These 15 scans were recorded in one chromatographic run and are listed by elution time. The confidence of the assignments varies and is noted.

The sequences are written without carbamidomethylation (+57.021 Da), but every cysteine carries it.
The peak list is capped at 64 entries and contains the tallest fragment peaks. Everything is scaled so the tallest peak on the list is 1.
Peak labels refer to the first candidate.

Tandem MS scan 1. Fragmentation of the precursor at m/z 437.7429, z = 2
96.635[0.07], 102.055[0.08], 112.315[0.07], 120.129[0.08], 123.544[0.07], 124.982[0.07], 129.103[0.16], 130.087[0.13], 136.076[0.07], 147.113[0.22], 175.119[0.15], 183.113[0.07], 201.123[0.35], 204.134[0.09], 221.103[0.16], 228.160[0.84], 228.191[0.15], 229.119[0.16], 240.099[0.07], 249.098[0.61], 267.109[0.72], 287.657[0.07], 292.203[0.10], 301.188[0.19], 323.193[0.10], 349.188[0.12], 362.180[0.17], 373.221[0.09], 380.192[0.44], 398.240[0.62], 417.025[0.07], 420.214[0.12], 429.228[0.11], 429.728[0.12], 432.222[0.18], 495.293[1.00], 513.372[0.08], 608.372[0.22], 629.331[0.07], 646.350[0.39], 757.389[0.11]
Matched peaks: {"a1": 102.055, "y1-H2O": 129.103, "y1-NH3": 130.087, "y1": 147.113, "y2": 204.134, "b2-H2O": 249.098, "b2": 267.109, "b5(2+)": 287.657, "y3": 301.188, "int PPPG": 349.188, "b3-H2O": 362.180, "y7(2+)": 373.221, "b3": 380.192, "y4": 398.240, "precursor-NH3(2+)": 429.228, "y5": 495.293, "y6": 608.372}
Interpretation: EHLPPPGK
Posterior probability: 0.99
Precursor mass error: +0.5 ppm
From protein: NADH-cytochrome b5 reductase (CYB5R2, F7DV24)
Residues: 271-278
Taxon: Equus caballus

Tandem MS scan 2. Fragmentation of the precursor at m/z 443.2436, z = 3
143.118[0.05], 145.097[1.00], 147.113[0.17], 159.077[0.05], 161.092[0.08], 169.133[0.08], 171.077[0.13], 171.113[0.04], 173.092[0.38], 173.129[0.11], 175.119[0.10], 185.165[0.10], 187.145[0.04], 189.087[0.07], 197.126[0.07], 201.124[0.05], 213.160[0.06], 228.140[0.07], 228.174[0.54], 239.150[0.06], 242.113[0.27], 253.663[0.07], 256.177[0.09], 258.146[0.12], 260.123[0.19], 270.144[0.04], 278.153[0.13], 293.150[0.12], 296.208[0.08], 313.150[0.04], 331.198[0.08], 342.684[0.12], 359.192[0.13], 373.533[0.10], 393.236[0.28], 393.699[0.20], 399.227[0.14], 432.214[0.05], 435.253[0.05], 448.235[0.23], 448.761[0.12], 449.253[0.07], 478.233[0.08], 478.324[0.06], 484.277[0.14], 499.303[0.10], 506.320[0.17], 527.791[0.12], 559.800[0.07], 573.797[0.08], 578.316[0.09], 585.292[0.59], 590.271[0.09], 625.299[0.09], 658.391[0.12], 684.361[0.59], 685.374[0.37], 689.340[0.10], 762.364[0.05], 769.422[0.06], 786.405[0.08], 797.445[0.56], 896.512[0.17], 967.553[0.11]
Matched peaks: {"int AV-CO": 143.118, "a2": 145.097, "int SA": 159.077, "int TS-CO": 161.092, "int TS-H2O": 171.077, "int AV": 171.113, "b2": 173.092, "y1": 175.119, "int VI-CO": 185.165, "int TS": 189.087, "int VI": 213.160, "int ATS-H2O": 242.113, "int SAV": 258.146, "int ATS": 260.123, "y4(2+)": 293.150, "y5(2+)": 342.684, "int TSAV": 359.192, "y6(2+)": 399.227, "y3": 448.235, "y7(2+)": 448.761, "y8(2+)": 484.277, "y9(2+)": 527.791, "y10(2+)": 578.316, "y4": 585.292, "y5": 684.361, "y6": 797.445, "y7": 896.512, "y8": 967.553}
Interpretation: TATSAVIVHCLR
Posterior probability: 0.99
Precursor mass error: +0.9 ppm
From protein: Carboxylic ester hydrolase (LOC100050992, A0A3Q2HQV6)
Residues: 320-331
Taxon: Equus caballus

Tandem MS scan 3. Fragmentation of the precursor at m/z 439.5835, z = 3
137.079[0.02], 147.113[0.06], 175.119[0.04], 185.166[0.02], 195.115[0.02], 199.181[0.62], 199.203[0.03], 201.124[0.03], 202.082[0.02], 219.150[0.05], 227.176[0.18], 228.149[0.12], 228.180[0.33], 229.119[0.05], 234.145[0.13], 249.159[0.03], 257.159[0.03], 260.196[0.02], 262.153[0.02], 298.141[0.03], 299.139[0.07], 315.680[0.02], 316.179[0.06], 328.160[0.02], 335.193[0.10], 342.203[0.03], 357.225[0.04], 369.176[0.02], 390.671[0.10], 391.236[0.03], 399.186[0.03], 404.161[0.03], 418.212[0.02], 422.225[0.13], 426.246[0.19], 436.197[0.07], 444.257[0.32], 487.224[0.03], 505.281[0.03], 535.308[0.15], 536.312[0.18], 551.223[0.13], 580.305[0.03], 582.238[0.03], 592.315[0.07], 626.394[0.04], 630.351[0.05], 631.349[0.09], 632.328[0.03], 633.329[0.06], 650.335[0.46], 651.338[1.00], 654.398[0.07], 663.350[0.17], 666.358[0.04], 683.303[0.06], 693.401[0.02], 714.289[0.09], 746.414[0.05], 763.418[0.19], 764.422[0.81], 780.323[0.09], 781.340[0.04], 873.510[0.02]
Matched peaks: {"y1": 147.113, "y2": 260.196, "b5-H2O(2+)": 262.153, "b3": 357.225, "y3": 391.236, "b4-H2O": 426.246, "b4": 444.257, "y4": 505.281, "y5": 592.315, "b6": 654.398, "y6": 663.350}
Interpretation: RTVSPLASNMLK
Posterior probability: 0.90
Precursor mass error: +0.4 ppm
Probable second peptide in the scan: ILDLSTSK [z=2] - b2 227.176, y2 234.145, y3 335.193, b3 342.203, y4 422.225, y5 535.308, y6 650.335, y7 763.418

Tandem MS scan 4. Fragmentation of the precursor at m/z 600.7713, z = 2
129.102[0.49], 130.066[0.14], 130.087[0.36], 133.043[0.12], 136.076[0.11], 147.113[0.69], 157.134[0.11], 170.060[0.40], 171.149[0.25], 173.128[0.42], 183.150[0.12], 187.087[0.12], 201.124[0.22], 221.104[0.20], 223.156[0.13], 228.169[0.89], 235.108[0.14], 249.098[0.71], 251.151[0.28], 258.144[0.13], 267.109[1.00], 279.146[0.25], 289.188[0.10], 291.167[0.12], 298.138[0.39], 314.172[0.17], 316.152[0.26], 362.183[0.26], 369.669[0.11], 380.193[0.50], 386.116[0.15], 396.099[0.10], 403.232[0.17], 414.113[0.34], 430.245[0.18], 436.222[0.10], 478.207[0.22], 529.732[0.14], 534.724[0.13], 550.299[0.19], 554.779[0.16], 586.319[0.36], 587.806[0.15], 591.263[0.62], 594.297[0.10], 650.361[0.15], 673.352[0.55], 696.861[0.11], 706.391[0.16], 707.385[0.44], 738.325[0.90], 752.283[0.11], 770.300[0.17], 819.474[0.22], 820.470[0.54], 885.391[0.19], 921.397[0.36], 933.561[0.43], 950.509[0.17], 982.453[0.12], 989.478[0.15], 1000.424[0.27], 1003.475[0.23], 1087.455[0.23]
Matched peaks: {"y1-H2O": 129.102, "y1-NH3": 130.087, "Imm-C(cam)": 133.043, "Imm-Y": 136.076, "y1": 147.113, "a2": 173.128, "b2": 201.124, "b3-H2O": 298.138, "b3": 316.152, "y6(2+)": 369.669, "y4": 478.207, "y6": 738.325, "y7": 885.391, "y8": 1000.424, "y9": 1087.455}
Interpretation: LSDFPYCGNK
Posterior probability: 0.99
Precursor mass error: -0.1 ppm
From protein: ADAM metallopeptidase domain 7 (ADAM7, A0A3Q2GXG2)
Residues: 421-430
Taxon: Equus caballus
Probable second peptide in the scan: EHIIGVFGAQK [z=2] - b2 267.109, b3 380.193, y4 403.232, b5 550.299, y7 706.391, y8 819.474

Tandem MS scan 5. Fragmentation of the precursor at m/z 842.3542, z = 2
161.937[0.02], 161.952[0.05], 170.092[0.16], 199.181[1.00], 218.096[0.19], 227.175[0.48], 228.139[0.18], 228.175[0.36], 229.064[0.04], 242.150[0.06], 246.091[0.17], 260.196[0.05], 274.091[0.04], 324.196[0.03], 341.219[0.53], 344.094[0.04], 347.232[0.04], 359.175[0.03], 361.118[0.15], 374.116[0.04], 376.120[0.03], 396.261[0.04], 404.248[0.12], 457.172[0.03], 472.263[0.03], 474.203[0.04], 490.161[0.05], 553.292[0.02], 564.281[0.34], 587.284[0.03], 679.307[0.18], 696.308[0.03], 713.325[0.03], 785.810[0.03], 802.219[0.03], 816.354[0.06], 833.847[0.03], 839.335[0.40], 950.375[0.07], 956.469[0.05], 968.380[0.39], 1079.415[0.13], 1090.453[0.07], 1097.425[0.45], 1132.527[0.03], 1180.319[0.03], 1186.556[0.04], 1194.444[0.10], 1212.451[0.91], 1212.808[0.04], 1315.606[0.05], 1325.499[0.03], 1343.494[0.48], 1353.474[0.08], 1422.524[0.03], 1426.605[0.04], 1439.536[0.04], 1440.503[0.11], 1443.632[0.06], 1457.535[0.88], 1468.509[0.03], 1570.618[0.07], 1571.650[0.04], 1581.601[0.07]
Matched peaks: {"a2": 199.181, "int NM-CO": 218.096, "b2": 227.175, "int NM": 246.091, "y2": 260.196, "b3-NH3": 324.196, "b3": 341.219, "y3": 347.232, "int INM": 359.175, "int NMD": 361.118, "int DEE": 374.116, "int MDE": 376.120, "y4": 404.248, "b4": 472.263, "int INMD": 474.203, "int NMDE": 490.161, "y5": 564.281, "b5": 587.284, "y6": 679.307, "y13(2+)": 785.810, "precursor-NH3(2+)": 833.847, "y7": 839.335, "y8-H2O": 950.375, "y8": 968.380, "y9-H2O": 1079.415, "y9": 1097.425, "y10-H2O": 1194.444, "y10": 1212.451, "y11": 1343.494, "y12-H2O": 1439.536, "y12-NH3": 1440.503, "y12": 1457.535, "y13": 1570.618}
Interpretation: IINMDEECDCGSLK
Posterior probability: 0.99
Precursor mass error: -0.7 ppm

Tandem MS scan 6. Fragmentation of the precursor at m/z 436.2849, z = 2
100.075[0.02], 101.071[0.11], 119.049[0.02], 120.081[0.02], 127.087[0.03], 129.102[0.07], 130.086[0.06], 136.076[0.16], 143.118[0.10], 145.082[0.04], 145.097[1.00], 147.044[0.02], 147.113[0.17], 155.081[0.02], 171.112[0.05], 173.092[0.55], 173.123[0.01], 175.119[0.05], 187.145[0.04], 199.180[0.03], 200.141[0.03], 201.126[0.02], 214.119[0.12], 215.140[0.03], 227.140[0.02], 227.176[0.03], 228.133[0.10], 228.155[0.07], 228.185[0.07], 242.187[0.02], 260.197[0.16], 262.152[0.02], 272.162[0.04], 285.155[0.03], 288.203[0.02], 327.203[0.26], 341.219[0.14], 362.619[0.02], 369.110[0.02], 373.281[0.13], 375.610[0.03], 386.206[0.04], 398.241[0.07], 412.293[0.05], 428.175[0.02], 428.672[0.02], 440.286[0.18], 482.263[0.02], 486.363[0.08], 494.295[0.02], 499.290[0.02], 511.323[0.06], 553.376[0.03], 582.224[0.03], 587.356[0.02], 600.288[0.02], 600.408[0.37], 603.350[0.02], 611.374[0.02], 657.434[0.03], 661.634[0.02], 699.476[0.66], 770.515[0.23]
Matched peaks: {"y1-H2O": 129.102, "y1-NH3": 130.086, "int AV-CO": 143.118, "a2": 145.097, "y1": 147.113, "b2-H2O": 155.081, "int AV": 171.112, "b2": 173.092, "int IL-CO": 199.180, "int NI-CO": 200.141, "int VN": 214.119, "int IL": 227.176, "int NI": 228.133, "y2-H2O": 242.187, "y2": 260.197, "b3": 272.162, "int AVN": 285.155, "int VNI": 327.203, "int NIL": 341.219, "y3": 373.281, "b4": 386.206, "int AVNI": 398.241, "int VNIL": 440.286, "b5-NH3": 482.263, "y4": 486.363, "b5": 499.290, "y5": 600.408, "y6": 699.476, "y7": 770.515}
Interpretation: TAVNILIK
Posterior probability: 0.99
Precursor mass error: +1.6 ppm
From protein: CD109 antigen (CD109, A0A3Q2H3X2)
Residues: 237-244
Taxon: Equus caballus

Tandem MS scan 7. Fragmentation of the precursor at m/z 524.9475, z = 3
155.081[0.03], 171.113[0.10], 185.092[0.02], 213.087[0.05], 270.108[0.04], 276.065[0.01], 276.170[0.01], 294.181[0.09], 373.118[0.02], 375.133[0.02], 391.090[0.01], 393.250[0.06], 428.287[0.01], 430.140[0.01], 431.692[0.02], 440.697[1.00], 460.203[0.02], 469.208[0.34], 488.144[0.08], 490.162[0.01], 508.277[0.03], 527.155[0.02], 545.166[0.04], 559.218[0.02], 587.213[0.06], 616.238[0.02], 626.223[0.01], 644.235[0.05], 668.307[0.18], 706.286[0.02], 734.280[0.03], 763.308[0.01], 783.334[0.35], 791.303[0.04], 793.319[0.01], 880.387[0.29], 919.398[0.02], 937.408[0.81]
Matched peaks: {"y4": 428.287}
Interpretation: ADFKPDQETLPIAK
Posterior probability: 0.60
Probable second peptide in the scan: IGPDCDVFK [z=2] - b2 171.113, y2 294.181, y3 393.250, y4 508.277, y5 668.307, y6 783.334, y7 880.387, y8 937.408

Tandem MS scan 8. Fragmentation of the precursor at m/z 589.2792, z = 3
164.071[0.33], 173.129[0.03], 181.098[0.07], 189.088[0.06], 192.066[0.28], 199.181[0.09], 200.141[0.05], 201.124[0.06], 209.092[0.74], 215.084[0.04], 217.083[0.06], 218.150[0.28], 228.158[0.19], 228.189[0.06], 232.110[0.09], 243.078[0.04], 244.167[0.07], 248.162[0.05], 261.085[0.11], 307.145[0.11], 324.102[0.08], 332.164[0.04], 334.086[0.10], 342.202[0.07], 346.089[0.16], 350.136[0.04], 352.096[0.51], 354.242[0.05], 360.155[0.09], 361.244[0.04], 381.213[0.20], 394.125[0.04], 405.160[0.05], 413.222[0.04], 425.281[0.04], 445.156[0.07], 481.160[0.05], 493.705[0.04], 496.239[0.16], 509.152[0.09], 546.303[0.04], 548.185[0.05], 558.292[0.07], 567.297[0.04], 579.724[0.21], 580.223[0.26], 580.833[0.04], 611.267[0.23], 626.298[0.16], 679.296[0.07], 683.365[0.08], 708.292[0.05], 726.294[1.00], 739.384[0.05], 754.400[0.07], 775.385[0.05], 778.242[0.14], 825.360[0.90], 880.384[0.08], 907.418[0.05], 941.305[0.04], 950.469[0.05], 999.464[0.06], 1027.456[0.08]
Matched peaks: {"a2": 189.088, "b2": 217.083, "y2": 307.145, "y5": 626.298, "y6": 739.384, "y13(2+)": 775.385, "b8": 880.384, "a9": 999.464, "b9": 1027.456}
Interpretation: SEAYRGDTFIGYVCK
Posterior probability: 0.90
Precursor mass error: +0.9 ppm
From protein: EGF-like repeat and discoidin I-like domain-containing protein 3 (EDIL3, F6VKK6)
Residues: 93-107
Taxon: Equus caballus

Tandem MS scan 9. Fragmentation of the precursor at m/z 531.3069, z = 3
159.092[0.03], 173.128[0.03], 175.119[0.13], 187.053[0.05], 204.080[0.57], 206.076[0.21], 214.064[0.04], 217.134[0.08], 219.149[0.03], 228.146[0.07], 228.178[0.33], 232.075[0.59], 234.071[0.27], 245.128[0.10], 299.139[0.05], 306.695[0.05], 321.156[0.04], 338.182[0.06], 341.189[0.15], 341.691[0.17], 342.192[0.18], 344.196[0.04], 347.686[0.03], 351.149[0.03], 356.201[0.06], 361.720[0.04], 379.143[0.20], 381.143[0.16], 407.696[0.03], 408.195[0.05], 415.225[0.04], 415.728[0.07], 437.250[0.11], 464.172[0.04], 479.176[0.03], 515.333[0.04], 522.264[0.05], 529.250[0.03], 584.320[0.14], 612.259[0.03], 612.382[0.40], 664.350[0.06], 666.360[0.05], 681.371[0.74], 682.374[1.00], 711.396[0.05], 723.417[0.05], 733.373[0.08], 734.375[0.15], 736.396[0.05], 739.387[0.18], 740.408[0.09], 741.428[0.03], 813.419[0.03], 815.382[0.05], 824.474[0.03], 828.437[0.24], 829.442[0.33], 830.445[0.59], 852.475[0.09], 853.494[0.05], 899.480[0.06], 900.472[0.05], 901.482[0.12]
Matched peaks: {"Imm-W": 159.092, "y1": 175.119, "y5(2+)": 306.695, "y4": 515.333, "b4": 529.250, "y5": 612.382, "a6": 711.396, "y6-NH3": 723.417, "b6": 739.387, "a7": 824.474, "b7": 852.475}
Interpretation: WARDPLLQPLNLR
Posterior probability: 0.90
Precursor mass error: -0.4 ppm
From protein: Chromosome 13 C16orf89 homolog (C13H16orf89, F6XS73)
Residues: 125-137
Taxon: Equus caballus
Probable second peptide in the scan: CAFPFVYR [z=2] - b2 232.075, y2 338.182, b3 379.143, y3 437.250, y4 584.320, y5 681.371, y6 828.437, y7 899.480

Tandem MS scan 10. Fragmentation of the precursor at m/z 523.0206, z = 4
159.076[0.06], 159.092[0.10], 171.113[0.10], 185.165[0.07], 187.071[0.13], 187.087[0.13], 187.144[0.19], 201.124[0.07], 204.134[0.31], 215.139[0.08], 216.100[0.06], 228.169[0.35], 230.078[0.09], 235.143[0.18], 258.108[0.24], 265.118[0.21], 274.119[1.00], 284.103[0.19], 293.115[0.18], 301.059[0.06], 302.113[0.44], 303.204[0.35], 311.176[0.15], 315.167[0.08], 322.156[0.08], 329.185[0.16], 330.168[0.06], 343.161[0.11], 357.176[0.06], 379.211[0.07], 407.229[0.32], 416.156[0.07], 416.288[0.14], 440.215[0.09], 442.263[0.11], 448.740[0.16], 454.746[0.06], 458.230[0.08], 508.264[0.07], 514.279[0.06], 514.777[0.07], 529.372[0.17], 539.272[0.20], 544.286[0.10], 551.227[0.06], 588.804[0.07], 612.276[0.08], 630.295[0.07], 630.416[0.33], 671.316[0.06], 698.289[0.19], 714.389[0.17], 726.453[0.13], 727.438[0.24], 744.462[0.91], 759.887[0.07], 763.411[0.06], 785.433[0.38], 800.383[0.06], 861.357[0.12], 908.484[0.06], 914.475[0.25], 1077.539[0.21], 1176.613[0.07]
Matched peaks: {"a2": 159.076, "b2": 187.071, "int DGG": 230.078, "b3": 258.108, "y5(2+)": 329.185, "int TLD": 330.168, "int LDGG": 343.161, "b4": 357.176, "int AGLH": 379.211, "y3": 407.229, "b5-H2O": 440.215, "y8-H2O(2+)": 448.740, "b5": 458.230, "y9(2+)": 539.272, "y4": 544.286, "y10(2+)": 588.804, "y6": 714.389, "y14(2+)": 759.887, "y7": 785.433, "b9": 800.383, "y8": 914.475, "y9": 1077.539, "y10": 1176.613}
Interpretation: ADAVTLDGGLVYEAGLHPYK
Posterior probability: 0.99
Precursor mass error: +0.3 ppm
From protein: Lactotransferrin (LTF, O77811)
Residues: 60-79
Taxon: Equus caballus
Probable second peptide in the scan: DWNTLIVGK [z=2] - y2 204.134, b2 302.113, y3 303.204, b3 416.156, y4 416.288, y5 529.372, y6 630.416, y7 744.462

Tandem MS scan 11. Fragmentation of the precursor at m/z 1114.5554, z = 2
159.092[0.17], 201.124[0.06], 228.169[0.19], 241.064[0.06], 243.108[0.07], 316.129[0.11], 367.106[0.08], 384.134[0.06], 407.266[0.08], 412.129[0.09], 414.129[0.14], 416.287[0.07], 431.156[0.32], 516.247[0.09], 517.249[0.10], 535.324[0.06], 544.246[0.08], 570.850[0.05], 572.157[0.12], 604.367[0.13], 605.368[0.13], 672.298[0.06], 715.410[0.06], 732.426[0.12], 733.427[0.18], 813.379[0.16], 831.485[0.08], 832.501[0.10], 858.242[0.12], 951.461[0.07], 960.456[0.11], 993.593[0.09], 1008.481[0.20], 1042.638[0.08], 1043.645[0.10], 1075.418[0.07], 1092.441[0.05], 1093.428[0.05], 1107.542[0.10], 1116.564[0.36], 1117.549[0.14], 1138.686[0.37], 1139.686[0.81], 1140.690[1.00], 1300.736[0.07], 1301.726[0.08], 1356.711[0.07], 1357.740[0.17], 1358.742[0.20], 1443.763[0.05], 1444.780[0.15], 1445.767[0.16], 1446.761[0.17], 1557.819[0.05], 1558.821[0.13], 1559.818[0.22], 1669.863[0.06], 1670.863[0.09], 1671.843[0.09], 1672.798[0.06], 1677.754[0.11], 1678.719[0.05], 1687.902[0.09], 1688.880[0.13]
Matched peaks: {"Imm-W": 159.092, "y2-H2O": 228.169, "b2": 316.129, "y4": 416.287, "b3": 431.156, "a4": 516.247, "b4": 544.246, "y6": 604.367, "b5": 672.298, "y7": 732.426, "y8": 831.485, "y11": 1138.686}
Interpretation: WEDIQNSGCPPLVQSTGLVK
Posterior probability: 0.90
Precursor mass error: +0.9 ppm
From protein: Polymeric immunoglobulin receptor (PIGR, A0A9L0T780)
Residues: 486-505
Taxon: Equus caballus

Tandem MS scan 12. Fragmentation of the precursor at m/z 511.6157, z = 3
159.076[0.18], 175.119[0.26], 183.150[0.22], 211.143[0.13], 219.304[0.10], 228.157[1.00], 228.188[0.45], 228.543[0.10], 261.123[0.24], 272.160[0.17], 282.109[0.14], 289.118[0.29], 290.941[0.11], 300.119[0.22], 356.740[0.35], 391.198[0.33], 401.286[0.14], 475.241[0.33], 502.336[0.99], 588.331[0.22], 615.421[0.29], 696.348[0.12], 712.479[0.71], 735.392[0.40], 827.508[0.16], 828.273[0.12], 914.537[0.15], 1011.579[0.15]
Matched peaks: {"b2": 159.076, "y1": 175.119, "int PL-CO": 183.150, "int PL": 211.143, "b3": 272.160, "int PSD-H2O": 282.109, "int PSD": 300.119, "y6(2+)": 356.740, "y3": 401.286, "y4": 502.336, "y5": 615.421, "y6": 712.479, "y7": 827.508, "y8": 914.537, "y9": 1011.579}
Interpretation: SALYSPSDPLTLLR
Posterior probability: 0.99
Precursor mass error: +0.4 ppm
From protein: Sulfhydryl oxidase (QSOX1, A0A9L0RP87)
Residues: 32-45
Taxon: Equus caballus

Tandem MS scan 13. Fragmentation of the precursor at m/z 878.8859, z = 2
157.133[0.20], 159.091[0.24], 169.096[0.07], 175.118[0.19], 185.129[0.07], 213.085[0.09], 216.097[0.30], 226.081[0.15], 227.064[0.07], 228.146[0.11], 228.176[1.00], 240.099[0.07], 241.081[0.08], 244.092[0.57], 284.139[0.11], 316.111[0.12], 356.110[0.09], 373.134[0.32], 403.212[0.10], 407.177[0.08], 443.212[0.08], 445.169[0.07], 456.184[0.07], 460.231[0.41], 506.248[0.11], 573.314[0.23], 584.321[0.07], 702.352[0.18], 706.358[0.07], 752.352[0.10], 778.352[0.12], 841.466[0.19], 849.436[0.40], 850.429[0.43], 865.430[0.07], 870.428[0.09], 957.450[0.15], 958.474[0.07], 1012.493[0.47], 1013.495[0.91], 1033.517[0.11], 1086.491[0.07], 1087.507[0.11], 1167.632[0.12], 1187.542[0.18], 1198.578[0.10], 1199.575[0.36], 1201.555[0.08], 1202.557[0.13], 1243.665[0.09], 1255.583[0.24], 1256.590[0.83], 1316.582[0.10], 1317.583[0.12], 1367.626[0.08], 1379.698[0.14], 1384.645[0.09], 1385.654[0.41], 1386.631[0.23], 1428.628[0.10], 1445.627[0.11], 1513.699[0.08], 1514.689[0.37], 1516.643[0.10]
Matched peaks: {"Imm-W": 159.091, "y1": 175.118, "a2": 216.097, "b2-H2O": 226.081, "b2-NH3": 227.064, "b2": 244.092, "int EEG": 316.111, "b3-NH3": 356.110, "b3": 373.134, "y3": 403.212, "y4-NH3": 443.212, "y4": 460.231, "y5": 573.314, "y6": 702.352, "y7": 849.436, "y8": 1012.493, "y9": 1198.578, "y10": 1255.583, "y11-NH3": 1367.626, "y11": 1384.645, "y12": 1513.699}
Interpretation: NEEEGWYFELGPMR
Posterior probability: 0.99
Precursor mass error: +0.6 ppm
From protein: Amine oxidase (LOC100147151, F7CWC8)
Residues: 101-114
Taxon: Equus caballus

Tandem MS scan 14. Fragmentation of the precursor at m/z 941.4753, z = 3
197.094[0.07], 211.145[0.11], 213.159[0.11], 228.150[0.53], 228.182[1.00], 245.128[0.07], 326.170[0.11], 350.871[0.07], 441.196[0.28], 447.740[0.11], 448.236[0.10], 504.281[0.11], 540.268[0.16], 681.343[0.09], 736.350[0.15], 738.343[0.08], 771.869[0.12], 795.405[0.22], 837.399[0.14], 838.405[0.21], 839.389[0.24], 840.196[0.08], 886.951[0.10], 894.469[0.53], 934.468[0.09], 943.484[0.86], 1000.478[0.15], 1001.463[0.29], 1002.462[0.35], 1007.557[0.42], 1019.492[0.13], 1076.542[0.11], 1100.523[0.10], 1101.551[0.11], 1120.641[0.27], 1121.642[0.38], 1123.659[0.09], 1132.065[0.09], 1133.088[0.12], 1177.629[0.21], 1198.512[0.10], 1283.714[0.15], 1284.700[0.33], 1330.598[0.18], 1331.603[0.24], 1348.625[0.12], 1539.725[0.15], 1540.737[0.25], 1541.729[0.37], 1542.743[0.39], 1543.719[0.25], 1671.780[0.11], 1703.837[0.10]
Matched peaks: {"int PID": 326.170, "b8(2+)": 447.740, "b9(2+)": 504.281, "int PIDDV": 540.268, "y6": 736.350, "b7": 795.405, "y7": 837.399, "b8": 894.469, "b9": 1007.557, "b10": 1120.641, "b10 iso1": 1121.642, "b11": 1283.714, "y13": 1539.725, "y13 iso1": 1540.737, "y13 iso2": 1541.729, "y13 iso3": 1542.743}
Interpretation: LHSITDQVLLYPIDDVYTGMCLQK
Posterior probability: 0.90
Precursor mass error: +0.4 ppm

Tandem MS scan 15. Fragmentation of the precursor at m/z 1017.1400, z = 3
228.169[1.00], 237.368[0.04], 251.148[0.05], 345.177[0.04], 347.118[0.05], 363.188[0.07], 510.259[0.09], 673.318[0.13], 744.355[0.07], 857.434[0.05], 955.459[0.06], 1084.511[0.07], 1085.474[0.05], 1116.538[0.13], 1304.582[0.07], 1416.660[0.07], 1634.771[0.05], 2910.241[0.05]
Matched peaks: {"b2": 251.148, "y3-H2O": 345.177, "y3": 363.188, "y4": 510.259, "y5": 673.318, "y6": 744.355, "y7": 857.434, "b9": 955.459, "b10": 1084.511, "y9": 1116.538, "b12": 1304.582, "y11": 1416.660}
Interpretation: LHEGGLSNFEGYSLENWVCLAYFESK
Posterior probability: 0.90
Precursor mass error: +0.6 ppm
From protein: Lysozyme A (LYZL4, F6ZMI7)
Residues: 31-56
Taxon: Equus caballus

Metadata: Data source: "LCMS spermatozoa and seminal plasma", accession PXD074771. Sample: Equus caballus. Sample details: material: spermatozoa (semen pellet). Peptides were produced with trypsin as the protease. Instrument: Q Exactive HF (fragmentation by HCD).